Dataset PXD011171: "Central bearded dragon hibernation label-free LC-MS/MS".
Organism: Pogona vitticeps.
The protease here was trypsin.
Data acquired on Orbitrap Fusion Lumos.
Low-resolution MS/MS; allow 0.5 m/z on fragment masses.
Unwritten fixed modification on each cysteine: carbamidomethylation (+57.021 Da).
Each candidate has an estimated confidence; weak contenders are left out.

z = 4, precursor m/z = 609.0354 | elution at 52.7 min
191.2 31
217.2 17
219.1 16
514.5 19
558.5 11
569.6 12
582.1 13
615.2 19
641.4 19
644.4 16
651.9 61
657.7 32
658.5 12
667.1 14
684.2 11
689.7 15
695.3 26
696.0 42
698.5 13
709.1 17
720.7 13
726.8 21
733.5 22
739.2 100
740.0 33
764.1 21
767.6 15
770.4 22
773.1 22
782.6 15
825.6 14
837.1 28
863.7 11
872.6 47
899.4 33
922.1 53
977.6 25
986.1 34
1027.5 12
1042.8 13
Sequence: SMMLQVAKQEMEKEEEEHAR
Conf.: 99%
PTMs: none
Precursor mass error: -0.4 ppm
Bonds covered: 13 of 19
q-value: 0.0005
Taxon: Pogona vitticeps
Peak labels: 191.2 = a2; 219.1 = b2; 514.5 = y8++; 558.5 = y13+++; 582.1 = y14+++; 615.2 = y15+++; 641.4 = y5; 644.4 = y10++; 657.7 = y16+++; 709.1 = y11++; 739.2 = y18+++; 770.4 = y6; 773.1 = y12++; 837.1 = y13++; 863.7 = y14-H2O++; 872.6 = y14++; 899.4 = y7; 922.1 = y15++; 986.1 = y16++; 1027.5 = y8; 1042.8 = y17++